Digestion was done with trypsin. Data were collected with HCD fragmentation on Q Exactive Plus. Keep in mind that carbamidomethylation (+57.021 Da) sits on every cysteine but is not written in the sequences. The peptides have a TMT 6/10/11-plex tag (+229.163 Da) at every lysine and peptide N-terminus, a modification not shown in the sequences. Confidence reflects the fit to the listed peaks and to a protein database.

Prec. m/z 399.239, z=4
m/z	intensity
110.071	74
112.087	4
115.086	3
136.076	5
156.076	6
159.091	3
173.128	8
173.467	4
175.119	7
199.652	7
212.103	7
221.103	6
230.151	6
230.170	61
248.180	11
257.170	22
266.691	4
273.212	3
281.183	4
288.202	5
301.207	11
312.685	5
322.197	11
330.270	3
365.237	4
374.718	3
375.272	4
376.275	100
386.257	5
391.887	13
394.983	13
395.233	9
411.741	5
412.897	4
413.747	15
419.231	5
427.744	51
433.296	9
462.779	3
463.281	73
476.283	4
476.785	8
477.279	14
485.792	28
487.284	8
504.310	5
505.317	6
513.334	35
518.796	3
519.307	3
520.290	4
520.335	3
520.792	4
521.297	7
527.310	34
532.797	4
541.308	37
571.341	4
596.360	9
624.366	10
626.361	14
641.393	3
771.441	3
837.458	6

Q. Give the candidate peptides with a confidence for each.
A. AWRPNVQHK
Confidence: secure
Competing matches: -

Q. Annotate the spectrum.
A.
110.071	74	Imm-H
112.087	4	Imm-R-NH3
115.086	3	?
136.076	5	?
156.076	6	?
159.091	3	Imm-W
173.128	8	?
173.467	4	?
175.119	7	?
199.652	7	?
212.103	7	internal-PN
221.103	6	?
230.151	6	?
230.170	61	intact tag
248.180	11	?
257.170	22	y2++
266.691	4	?
273.212	3	a1+
281.183	4	?
288.202	5	?
301.207	11	b1+
312.685	5	y3-NH3++
322.197	11	b3++
330.270	3	?
365.237	4	?
374.718	3	?
375.272	4	?
376.275	100	y1+
386.257	5	?
391.887	13	?
394.983	13	precursor-NH3++++
395.233	9	precursor-NH3++++ M+1
411.741	5	?
412.897	4	?
413.747	15	?
419.231	5	b5-NH3++
427.744	51	b5++
433.296	9	?
462.779	3	?
463.281	73	?
476.283	4	y6++
476.785	8	?
477.279	14	b6++
485.792	28	?
487.284	8	b2+
504.310	5	?
505.317	6	?
513.334	35	y2+
518.796	3	?
519.307	3	?
520.290	4	?
520.335	3	?
520.792	4	?
521.297	7	?
527.310	34	?
532.797	4	b7-NH3++
541.308	37	b7++
571.341	4	?
596.360	9	?
624.366	10	y3-NH3+
626.361	14	b3-NH3+
641.393	3	y3+
771.441	3	?
837.458	6	b5-NH3+